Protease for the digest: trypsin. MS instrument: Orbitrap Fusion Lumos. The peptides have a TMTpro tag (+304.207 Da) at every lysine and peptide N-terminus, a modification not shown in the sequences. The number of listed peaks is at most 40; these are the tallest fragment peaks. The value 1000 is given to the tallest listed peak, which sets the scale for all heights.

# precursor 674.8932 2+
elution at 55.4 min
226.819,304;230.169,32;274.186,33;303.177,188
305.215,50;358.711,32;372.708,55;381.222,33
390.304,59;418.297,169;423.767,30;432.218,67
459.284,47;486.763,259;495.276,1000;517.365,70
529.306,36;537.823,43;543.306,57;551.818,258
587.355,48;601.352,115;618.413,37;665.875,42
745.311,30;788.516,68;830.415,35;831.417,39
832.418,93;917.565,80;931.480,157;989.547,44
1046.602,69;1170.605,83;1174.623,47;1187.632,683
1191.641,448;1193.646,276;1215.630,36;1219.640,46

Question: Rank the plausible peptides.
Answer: IVTGIEEQR (99%)

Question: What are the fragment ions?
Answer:
y2 +QR 303.177
y3 +E 432.218
y7 832.418
y8 +V 931.480
b1 +I 418.297
b2 +V 517.365
b3 +T 618.413
b5 +GI 788.516
b6 +E 917.565
b7 +E 1046.602
a1 390.304
cleaved tag 305.215

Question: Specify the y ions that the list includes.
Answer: y2, y3, y7 and y8.

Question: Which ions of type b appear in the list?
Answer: b1, b2, b3, b5, b6 and b7.